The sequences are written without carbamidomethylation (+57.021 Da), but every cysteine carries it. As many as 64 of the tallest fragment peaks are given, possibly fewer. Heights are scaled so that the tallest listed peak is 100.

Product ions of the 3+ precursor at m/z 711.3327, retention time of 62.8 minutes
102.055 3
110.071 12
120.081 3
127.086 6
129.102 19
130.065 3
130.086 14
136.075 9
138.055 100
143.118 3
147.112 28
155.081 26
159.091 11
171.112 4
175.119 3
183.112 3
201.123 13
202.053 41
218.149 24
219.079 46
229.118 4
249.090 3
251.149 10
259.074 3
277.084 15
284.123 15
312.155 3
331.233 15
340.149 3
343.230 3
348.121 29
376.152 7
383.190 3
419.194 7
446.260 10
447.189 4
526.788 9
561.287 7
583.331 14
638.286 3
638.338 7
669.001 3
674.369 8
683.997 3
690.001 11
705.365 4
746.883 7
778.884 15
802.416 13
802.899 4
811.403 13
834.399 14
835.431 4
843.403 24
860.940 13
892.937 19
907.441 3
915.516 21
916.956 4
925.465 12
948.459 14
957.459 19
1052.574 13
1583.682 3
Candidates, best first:
* AM[Oxidation]EVEM[Oxidation]EDLHLQIDDIAK, 99%
Formula: C89H146N22O34S2; Intensity explained: 70%; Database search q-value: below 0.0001; Source protein: Unconventional myosin-XVIIIa (Myo18a, Q9JMH9); Location: 1704-1721; Taxon: Mus musculus
Fragment matches:
y1 +K	147.112
y2 +A	218.149
y3 +I	331.233
y4 +D	446.260
y5 +D	561.287
y6 +I	674.369
y8 +LQ	915.516
y9 +H	1052.574
y9^2+	526.788
y10^2+ +L	583.331
y12^2+ +ED	705.365
y13^2+ +M[Oxidation]	778.884
y14^2+ +E	843.403
y15^2+ +V	892.937
y16^2+ +E	957.459
b2 +AM[Oxidation]	219.079
b3 +E	348.121
b4 +V	447.189
y1-H2O	129.102
y1-NH3	130.086
y2-NH3	201.123
y13-CH4SO^2+	746.883
y14-CH4SO^2+	811.403
y14-H2O^2+	834.399
y15-CH4SO^2+	860.940
y16-CH4SO^2+	925.465
y16-H2O^2+	948.459
b2-CH4SO	155.081
b3-CH4SO	284.123
b4-CH4SO	383.190
a4	419.194
precursor-CH4SO^3+	690.001
internal-EV	229.118
internal-M[Oxidation]E-CO	249.090
internal-LH	251.149
internal-M[Oxidation]E-H2O	259.074
internal-M[Oxidation]E	277.084
internal-M[Oxidation]EV	376.152
imm E	102.055
imm H	110.071

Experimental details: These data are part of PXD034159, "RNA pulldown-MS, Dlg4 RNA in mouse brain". Sample origin: Mus musculus. Conditions of this sample: material: brain lysate; extract: RNA pulldown eluate (biotin elution). The peptides result from digestion with trypsin. Acquisition was done on Q Exactive HF.